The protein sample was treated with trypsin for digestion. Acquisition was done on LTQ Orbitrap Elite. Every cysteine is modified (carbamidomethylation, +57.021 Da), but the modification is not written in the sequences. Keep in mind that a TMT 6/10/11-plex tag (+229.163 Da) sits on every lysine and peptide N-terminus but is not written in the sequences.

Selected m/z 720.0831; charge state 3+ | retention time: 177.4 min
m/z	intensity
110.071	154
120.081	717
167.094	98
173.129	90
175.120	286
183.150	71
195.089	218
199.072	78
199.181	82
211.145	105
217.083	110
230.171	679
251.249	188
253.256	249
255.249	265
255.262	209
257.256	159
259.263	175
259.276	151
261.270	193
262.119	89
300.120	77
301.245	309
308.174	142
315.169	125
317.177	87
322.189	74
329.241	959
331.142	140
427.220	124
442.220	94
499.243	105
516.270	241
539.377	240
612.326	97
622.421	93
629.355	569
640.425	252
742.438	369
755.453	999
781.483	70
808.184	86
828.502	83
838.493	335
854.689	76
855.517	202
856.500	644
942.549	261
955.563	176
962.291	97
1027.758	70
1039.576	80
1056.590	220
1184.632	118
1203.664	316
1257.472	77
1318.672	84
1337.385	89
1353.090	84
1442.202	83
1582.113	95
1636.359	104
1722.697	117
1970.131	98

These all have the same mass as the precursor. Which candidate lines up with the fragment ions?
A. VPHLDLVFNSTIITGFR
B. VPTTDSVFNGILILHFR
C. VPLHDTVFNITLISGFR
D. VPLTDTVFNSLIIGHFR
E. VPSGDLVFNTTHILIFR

D fits best. Matches (b and y ions) = 3 for A, 3 for B, 4 for C, 15 for D and 3 for E.

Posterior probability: 99%
Interpreted peaks: 175.12: y(1) +R, 322.19: y(2) +F, 516.27: y(4) +GH, 629.36: y(5) +I, 742.44: y(6) +I, 855.52: y(7) +L, 942.55: y(8) +S, 1056.59: y(9) +N, 1203.66: y(10) +F, 329.24: b(1) +V, 539.38: b(3) +PL, 640.43: b(4) +T, 755.45: b(5) +D, 856.50: b(6) +T, 955.56: b(7) +V, 442.22: y(3)-NH3, 499.24: y(4)-NH3, 612.33: y(5)-NH3, 1039.58: y(9)-NH3, 622.42: b(4)-H2O, 838.49: b(6)-H2O, 301.25: a(1), 828.50: a(6), 167.09: internal GH-CO, 183.15: internal PL-CO, 195.09: internal GH, 199.07: internal TD-H2O, 211.15: internal PL, 217.08: internal TD, 262.12: internal FN, 308.17: internal IGH, 315.17: internal NSL, 427.22: internal PLTD, 110.07: immonium H, 120.08: immonium F, 230.17: cleaved tag